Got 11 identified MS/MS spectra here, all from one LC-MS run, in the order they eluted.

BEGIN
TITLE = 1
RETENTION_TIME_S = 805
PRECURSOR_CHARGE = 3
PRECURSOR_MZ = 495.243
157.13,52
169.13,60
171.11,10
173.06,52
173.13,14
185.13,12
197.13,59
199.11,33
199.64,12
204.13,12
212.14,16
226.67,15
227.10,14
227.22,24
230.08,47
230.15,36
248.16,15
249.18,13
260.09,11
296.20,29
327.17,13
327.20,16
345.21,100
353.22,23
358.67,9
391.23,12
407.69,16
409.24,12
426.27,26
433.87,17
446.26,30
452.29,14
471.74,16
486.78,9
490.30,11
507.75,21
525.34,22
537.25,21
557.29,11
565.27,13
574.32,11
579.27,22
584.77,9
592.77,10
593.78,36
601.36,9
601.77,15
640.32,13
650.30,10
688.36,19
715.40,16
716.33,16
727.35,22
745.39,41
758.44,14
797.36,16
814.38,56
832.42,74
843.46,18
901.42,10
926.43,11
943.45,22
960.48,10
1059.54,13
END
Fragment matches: 157.13 a2, 185.13 b2, 358.67 y8++, 433.87 y14+++, 537.25 y12++, 579.27 y7, 592.77 y13-H2O++, 601.77 y13++, 650.30 y14++, 716.33 y8, 901.42 y10
Call: AIPETAGQHGSSGGSK (confidence 0.90)
Probable co-eluting peptide: DGGAGDSLSSHNNQK/3 at m/z 496.22, with 173.06 b2, 230.08 b3, 640.32 y5, 727.35 y6, 814.38 y7

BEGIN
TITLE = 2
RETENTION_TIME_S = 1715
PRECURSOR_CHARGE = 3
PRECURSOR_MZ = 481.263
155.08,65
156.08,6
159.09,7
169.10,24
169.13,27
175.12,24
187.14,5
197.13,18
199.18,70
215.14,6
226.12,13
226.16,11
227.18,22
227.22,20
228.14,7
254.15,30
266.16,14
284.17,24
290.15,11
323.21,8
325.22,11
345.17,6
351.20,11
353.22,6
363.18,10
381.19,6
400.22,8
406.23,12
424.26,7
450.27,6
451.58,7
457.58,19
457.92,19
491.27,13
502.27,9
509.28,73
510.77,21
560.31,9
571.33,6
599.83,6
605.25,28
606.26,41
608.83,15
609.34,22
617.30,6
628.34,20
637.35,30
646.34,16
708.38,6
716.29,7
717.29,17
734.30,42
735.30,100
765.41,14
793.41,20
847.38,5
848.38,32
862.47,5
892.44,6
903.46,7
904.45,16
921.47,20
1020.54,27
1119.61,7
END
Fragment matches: 169.10 b2, 226.12 b3, 254.15 internal GPV, 266.16 y2-H2O, 284.17 y2, 351.20 internal PGPV, 353.22 internal GPVV, 363.18 internal HPQ, 406.23 y10+++, 424.26 internal PVVQ, 450.27 internal PGPVV, 457.58 y12+++, 457.92 y12+++ isotope, 491.27 y4-H2O, 509.28 y4, 510.77 y8++, 560.31 y9++, 571.33 internal PVVQF, 608.83 y10++, 609.34 y10++ isotope, 637.35 y11++, 646.34 y5, 708.38 internal PVVQFH, 793.41 y6, 904.45 y7-NH3, 921.47 y7, 1020.54 y8, 1119.61 y9
Call: APGPVVQFHPQHK (confidence 0.99)

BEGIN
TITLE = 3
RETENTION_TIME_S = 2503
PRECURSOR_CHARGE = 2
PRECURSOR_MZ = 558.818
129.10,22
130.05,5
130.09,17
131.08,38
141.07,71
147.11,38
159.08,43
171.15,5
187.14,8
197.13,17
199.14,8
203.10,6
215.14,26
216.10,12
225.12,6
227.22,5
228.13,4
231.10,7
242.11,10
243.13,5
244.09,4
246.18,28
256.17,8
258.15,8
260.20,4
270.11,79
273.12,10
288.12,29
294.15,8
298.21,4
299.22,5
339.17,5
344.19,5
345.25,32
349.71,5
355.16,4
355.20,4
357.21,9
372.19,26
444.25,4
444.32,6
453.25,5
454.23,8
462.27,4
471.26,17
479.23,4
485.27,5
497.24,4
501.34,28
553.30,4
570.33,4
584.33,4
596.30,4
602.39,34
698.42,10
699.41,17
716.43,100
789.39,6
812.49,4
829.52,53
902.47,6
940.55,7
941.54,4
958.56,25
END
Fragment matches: 129.10 y1-H2O, 130.09 y1-NH3, 131.08 a2, 141.07 b2-H2O, 147.11 y1, 159.08 b2, 171.15 internal VV-CO, 199.14 internal VV, 203.10 internal TE-CO, 215.14 internal EI-CO, 216.10 internal NT, 225.12 internal EI-H2O, 228.13 internal IN, 231.10 internal TE, 243.13 internal EI, 246.18 y2, 256.17 internal GVV, 258.15 internal TGV, 270.11 b3-H2O, 273.12 internal NTG, 288.12 b3, 298.21 internal VVV, 345.25 y3, 349.71 y7-H2O++, 357.21 internal TGVV, 372.19 internal NTGV, 444.32 y4, 497.24 b5-H2O, 501.34 y5, 602.39 y6, 698.42 y7-H2O, 699.41 y7-NH3, 716.43 y7, 812.49 y8-NH3, 829.52 y8, 940.55 y9-H2O, 941.54 y9-NH3, 958.56 y9
Call: GTEINTGVVVK (confidence 0.99)

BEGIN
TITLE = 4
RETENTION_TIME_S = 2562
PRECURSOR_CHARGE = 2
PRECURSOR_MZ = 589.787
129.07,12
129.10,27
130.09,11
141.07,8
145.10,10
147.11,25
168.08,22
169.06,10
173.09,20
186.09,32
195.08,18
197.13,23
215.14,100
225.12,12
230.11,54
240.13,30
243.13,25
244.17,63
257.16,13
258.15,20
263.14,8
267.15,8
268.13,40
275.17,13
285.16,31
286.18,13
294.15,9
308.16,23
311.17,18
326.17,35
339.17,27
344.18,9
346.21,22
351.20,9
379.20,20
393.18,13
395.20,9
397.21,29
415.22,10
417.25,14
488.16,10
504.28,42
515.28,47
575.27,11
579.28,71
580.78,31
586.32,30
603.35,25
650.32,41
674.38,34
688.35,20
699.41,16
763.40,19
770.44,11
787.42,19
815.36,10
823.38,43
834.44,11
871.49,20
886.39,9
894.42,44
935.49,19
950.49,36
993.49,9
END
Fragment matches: 129.10 y1-H2O, 130.09 y1-NH3, 147.11 y1, 168.08 b2-H2O, 169.06 b2-NH3, 186.09 b2, 230.11 internal SAA, 257.16 a3, 258.15 y2-NH3, 267.15 b3-H2O, 268.13 b3-NH3, 275.17 y2, 285.16 b3, 339.17 b4-NH3, 346.21 y3, 417.25 y4, 488.16 b5-NH3, 504.28 y5, 580.78 precursor-H2O++, 586.32 y6-NH3, 603.35 y6, 674.38 y7, 815.36 b9-H2O, 823.38 y8, 886.39 b10-H2O, 894.42 y9, 993.49 y10
Call: QGVAC[+45.9877]AVSAAQK (confidence 0.90)
Probable co-eluting peptide: EITALAPSTM(+15.99)K/2 at m/z 589.31, with 243.13 b2, 294.15 y2, 344.18 b3, 395.20 y3, 415.22 b4, 579.28 y5, 650.32 y6, 763.40 y7, 834.44 y8, 935.49 y9

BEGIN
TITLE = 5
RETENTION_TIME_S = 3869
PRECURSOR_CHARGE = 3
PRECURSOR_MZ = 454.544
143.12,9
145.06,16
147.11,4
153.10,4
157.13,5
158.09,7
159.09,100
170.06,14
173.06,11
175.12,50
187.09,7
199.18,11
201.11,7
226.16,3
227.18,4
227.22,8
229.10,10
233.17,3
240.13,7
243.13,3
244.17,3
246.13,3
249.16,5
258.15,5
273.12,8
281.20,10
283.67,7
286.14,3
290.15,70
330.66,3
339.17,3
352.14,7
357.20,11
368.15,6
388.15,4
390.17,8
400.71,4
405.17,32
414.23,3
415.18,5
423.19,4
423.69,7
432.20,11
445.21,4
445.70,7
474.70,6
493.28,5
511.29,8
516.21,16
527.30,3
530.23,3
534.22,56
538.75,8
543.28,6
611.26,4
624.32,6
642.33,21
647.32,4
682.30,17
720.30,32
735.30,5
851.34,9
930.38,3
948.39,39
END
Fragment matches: 145.06 a2, 158.09 y1-NH3, 159.09 imm W, 173.06 b2, 175.12 y1, 201.11 internal PM-CO, 226.16 internal KP, 229.10 internal PM, 258.15 a3, 273.12 y2-NH3, 286.14 b3, 290.15 y2, 352.14 y5-NH3++, 357.20 internal KPM, 388.15 y3-NH3, 405.17 y3, 414.23 b4, 415.18 internal PMW, 474.70 y7++, 493.28 b5-H2O, 511.29 b5, 516.21 y4-H2O, 530.23 y8-NH3++, 534.22 y4, 538.75 y8++, 543.28 internal KPMW, 624.32 b6-H2O, 642.33 b6, 720.30 y5, 851.34 y6, 930.38 y7-H2O, 948.39 y7
Call: DGIKPMWEDDR (confidence 0.99)

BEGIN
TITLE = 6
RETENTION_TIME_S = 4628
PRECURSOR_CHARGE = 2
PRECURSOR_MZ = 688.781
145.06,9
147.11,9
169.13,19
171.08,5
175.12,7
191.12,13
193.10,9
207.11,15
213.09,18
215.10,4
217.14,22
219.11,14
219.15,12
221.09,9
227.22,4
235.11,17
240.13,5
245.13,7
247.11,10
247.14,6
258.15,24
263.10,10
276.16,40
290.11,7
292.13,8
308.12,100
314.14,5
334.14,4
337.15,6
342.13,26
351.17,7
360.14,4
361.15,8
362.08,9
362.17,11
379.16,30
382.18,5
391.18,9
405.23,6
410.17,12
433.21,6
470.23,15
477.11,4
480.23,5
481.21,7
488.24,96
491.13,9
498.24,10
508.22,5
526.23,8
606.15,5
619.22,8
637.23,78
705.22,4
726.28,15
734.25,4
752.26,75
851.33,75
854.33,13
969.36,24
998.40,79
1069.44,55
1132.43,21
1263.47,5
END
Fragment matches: 145.06 b2, 147.11 y1, 191.12 internal AF-CO, 193.10 internal GY-CO, 207.11 internal YA-CO, 213.09 internal PD, 215.10 internal VD, 219.11 internal AF, 219.15 internal FV-CO, 221.09 internal GY, 235.11 internal YA, 247.14 internal FV, 258.15 y2-H2O, 276.16 y2, 290.11 b3-H2O, 292.13 internal GYA, 308.12 b3, 342.13 internal PDE, 351.17 a4, 361.15 b4-H2O, 362.08 internal DC[+45.9877]P, 362.17 internal FVD, 379.16 b4, 382.18 internal YAF, 391.18 y3, 433.21 internal AFVD, 470.23 y4-H2O, 477.11 internal DC[+45.9877]PD, 488.24 y4, 491.13 internal C[+45.9877]PDE, 498.24 a5, 508.22 b5-H2O, 526.23 b5, 619.22 y5-H2O, 637.23 y5, 734.25 y6-H2O, 752.26 y6, 851.33 y7, 998.40 y8, 1069.44 y9
Call: SGYAFVDC[+45.9877]PDEK (confidence 0.90)

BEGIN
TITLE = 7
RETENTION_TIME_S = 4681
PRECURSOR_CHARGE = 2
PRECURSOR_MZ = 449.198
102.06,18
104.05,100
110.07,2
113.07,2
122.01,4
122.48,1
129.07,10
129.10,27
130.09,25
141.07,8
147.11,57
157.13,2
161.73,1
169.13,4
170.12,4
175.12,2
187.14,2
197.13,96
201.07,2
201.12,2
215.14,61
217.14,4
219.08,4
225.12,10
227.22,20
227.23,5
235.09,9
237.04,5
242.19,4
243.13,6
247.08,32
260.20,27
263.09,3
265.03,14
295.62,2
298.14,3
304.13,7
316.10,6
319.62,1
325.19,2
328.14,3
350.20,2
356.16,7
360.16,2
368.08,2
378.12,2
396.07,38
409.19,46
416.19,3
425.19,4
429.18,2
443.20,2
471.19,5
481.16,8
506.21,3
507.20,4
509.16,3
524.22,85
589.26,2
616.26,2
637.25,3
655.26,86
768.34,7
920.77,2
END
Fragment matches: 102.06 a1, 104.05 imm M, 129.10 y1-H2O, 130.09 y1-NH3, 147.11 y1, 215.14 a2, 219.08 internal MD-CO, 225.12 b2-H2O, 235.09 internal C[+45.9877]L-CO, 237.04 internal DC[+45.9877]-CO, 242.19 y2-H2O, 243.13 b2, 247.08 internal MD, 260.20 y2, 263.09 internal C[+45.9877]L, 265.03 internal DC[+45.9877], 319.62 y5-NH3++, 328.14 y5++, 356.16 b3-H2O, 360.16 internal LMD, 378.12 internal DC[+45.9877]L, 396.07 internal MDC[+45.9877], 409.19 y3, 471.19 b4-H2O, 506.21 y4-H2O, 507.20 y4-NH3, 509.16 internal LMDC[+45.9877], 524.22 y4, 637.25 y5-H2O, 655.26 y5, 768.34 y6
Call: ELMDC[+45.9877]LK (confidence 0.90)

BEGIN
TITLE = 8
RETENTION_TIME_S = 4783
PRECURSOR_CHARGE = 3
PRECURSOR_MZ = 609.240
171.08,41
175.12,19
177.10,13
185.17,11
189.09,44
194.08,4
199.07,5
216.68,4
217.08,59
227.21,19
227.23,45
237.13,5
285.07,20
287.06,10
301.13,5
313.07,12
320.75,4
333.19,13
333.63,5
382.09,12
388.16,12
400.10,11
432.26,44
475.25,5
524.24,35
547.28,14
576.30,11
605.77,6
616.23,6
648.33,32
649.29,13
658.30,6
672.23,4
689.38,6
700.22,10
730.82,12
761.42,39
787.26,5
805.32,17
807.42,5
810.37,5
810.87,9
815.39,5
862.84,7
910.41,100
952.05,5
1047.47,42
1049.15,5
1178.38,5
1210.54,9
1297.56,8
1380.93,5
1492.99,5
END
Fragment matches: 175.12 y1, 189.09 a2, 199.07 b2-H2O, 217.08 b2, 285.07 internal C[+45.9877]Y-CO, 287.06 internal HC[+45.9877], 301.13 internal YH, 313.07 internal C[+45.9877]Y, 333.19 y3, 382.09 internal C[+45.9877]YS-H2O, 388.16 internal SYH, 400.10 internal C[+45.9877]YS, 432.26 y4, 524.24 y9++, 547.28 y5, 605.77 y10++, 648.33 y6, 649.29 y11++, 730.82 y12++, 761.42 y7, 805.32 y13++, 862.84 y14++, 910.41 y8, 1047.47 y9, 1178.38 b9, 1210.54 y10, 1297.56 y11
Call: TDC[+45.9877]YSYHC[+45.9877]LTDVSAR (confidence 0.90)

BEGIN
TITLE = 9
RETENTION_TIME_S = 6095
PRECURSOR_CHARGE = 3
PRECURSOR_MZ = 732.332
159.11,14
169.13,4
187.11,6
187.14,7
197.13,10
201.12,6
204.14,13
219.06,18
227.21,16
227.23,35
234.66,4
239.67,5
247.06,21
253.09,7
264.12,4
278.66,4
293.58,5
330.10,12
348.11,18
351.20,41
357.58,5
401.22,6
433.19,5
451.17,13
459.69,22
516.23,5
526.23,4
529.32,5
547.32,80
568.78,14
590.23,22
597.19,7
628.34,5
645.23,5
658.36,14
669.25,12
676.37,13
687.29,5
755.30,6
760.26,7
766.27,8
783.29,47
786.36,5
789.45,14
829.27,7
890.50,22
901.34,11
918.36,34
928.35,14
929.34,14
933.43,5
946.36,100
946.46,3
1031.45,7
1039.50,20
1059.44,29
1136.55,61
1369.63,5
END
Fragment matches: 159.11 a2, 169.13 internal PV-CO, 187.11 b2, 197.13 internal PV, 204.14 y2, 219.06 internal PC[+45.9877]-CO, 247.06 internal PC[+45.9877], 253.09 internal DH, 330.10 internal PC[+45.9877]T-H2O, 348.11 internal PC[+45.9877]T, 351.20 y3, 401.22 internal PVFG, 547.32 y5, 568.78 y10++, 590.23 internal PC[+45.9877]TLE, 658.36 y6-H2O, 669.25 b6, 676.37 y6, 687.29 internal PC[+45.9877]TLEP, 755.30 a7, 766.27 b7-NH3, 783.29 b7, 789.45 y7, 890.50 y8, 918.36 a8, 928.35 b8-H2O, 946.36 b8, 1031.45 a9, 1039.50 y9, 1059.44 b9, 1136.55 y10
Call: SVDDHDNYIPC[+45.9877]TLEPVFGK (confidence 0.90)

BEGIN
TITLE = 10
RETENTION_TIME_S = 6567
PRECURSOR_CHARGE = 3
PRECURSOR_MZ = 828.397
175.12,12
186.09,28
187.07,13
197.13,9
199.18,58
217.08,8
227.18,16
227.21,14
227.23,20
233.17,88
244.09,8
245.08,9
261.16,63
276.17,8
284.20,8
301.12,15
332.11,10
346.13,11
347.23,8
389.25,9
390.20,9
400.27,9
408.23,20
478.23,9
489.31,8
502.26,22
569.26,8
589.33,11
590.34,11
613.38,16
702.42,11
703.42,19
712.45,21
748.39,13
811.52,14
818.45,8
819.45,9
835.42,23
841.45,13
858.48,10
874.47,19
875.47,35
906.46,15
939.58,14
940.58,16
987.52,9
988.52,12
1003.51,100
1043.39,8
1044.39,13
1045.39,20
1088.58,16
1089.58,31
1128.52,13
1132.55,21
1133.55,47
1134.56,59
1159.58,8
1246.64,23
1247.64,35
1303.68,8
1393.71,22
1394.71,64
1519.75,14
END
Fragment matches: 347.23 y3, 489.31 y5, 502.26 y11++, 569.26 b6-NH3, 748.39 y8, 835.42 y9, 841.45 b9, 906.46 y10, 988.52 b10, 1003.51 y11, 1132.55 y12
Call: LATGENIAAFC[+45.9877]LTEPASGSDAASIK (confidence 0.90)

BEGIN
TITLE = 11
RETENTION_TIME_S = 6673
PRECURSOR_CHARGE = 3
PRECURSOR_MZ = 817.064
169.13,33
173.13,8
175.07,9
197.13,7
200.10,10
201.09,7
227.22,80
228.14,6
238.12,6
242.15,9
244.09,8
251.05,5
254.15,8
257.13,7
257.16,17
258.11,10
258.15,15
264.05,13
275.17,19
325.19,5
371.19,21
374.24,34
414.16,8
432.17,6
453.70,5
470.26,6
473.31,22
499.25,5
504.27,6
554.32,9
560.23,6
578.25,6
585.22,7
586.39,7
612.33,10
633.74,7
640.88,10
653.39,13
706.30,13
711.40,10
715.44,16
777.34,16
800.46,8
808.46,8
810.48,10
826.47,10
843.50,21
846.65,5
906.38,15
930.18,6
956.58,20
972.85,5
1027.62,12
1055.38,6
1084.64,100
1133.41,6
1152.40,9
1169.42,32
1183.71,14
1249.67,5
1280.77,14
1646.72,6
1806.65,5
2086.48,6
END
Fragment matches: 169.13 internal PV-CO, 175.07 b2, 197.13 internal PV, 200.10 internal QA, 201.09 internal AE, 228.14 internal VQ, 242.15 internal LQ, 244.09 b3-H2O, 254.15 internal PVG, 257.13 internal QQ, 257.16 y2-H2O, 258.11 internal QE, 258.15 y2-NH3, 264.05 internal C[+45.9877]N, 275.17 y2, 325.19 internal PVGA, 371.19 internal LQE, 374.24 y3, 432.17 b5-H2O, 470.26 internal QELV, 473.31 y4, 560.23 b6-H2O, 578.25 b6, 586.39 y5, 640.88 y12++, 706.30 b7, 715.44 y6, 777.34 b8, 826.47 y7-NH3, 843.50 y7, 906.38 b9, 956.58 y8, 1027.62 y9, 1055.38 b10, 1084.64 y10, 1152.40 b11-NH3, 1169.42 b11, 1183.71 y11, 1280.77 y12
Call: SSSSTQQAEC[+45.9877]NPVGALQELVVQK (confidence 0.90)

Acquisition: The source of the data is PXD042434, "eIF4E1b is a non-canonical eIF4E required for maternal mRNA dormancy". Source organism: Danio rerio. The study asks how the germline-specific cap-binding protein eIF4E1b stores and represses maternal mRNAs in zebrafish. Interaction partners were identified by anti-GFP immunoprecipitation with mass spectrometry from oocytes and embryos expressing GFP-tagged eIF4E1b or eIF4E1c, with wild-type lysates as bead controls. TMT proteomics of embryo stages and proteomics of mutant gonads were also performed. Digestion protease: trypsin. Fragmentation mode: HCD.